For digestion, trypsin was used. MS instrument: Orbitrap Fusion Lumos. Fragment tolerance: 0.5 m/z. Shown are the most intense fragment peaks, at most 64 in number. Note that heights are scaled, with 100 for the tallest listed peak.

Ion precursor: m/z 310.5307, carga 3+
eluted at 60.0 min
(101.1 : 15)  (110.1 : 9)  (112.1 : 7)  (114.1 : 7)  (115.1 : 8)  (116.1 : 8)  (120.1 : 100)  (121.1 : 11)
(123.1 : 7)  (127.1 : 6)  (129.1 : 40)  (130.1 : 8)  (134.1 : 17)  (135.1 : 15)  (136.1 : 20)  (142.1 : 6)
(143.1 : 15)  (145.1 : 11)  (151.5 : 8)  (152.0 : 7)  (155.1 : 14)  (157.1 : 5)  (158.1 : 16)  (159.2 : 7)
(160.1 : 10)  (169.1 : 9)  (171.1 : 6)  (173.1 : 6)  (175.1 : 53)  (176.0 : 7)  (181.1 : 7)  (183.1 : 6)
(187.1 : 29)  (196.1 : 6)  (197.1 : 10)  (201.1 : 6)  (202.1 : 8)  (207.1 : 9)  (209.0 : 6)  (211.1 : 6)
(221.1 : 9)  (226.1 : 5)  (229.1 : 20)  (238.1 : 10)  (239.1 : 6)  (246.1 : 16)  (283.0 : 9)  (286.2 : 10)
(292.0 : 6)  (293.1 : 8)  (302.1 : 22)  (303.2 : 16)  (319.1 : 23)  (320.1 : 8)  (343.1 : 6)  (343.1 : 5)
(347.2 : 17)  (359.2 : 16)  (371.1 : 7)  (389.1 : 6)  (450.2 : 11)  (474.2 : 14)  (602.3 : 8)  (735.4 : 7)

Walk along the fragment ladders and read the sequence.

Precursor neutral mass is 928.570 Da (m/z 310.5307, charge state 3+).

y fragments, read from the C-terminus, starting with one water and one proton (19.018):
y1 175.1: +156.1 = R
y2 246.1: +71.0 = A
y3 359.2: +113.1 = L/I
y4 474.2: +115.0 = D
y5 602.3: +128.1 = K/Q
Spacing between the final y ion and MH+: 327.3 = an open gap

Result: [327.3](K/Q)DLAR, incomplete where a mass is shown. Mass does not tell L from I, so L stands for either.

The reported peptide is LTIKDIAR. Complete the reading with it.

- LTI: calculated 327.216, observed 327.3
The peptide's calculated mass is 928.571 Da.

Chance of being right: 99%
Peak annotations:
m/z 175.1: y1+ +R
m/z 246.1: y2+ +A
m/z 359.2: y3+ +I
m/z 474.2: y4+ +D
m/z 238.1: y4++
m/z 602.3: y5+ +K
m/z 302.1: y5++
m/z 286.2: b5++
m/z 157.1: y1-H2O+
m/z 158.1: y1-NH3+
m/z 197.1: b2-H2O+
m/z 187.1: a2+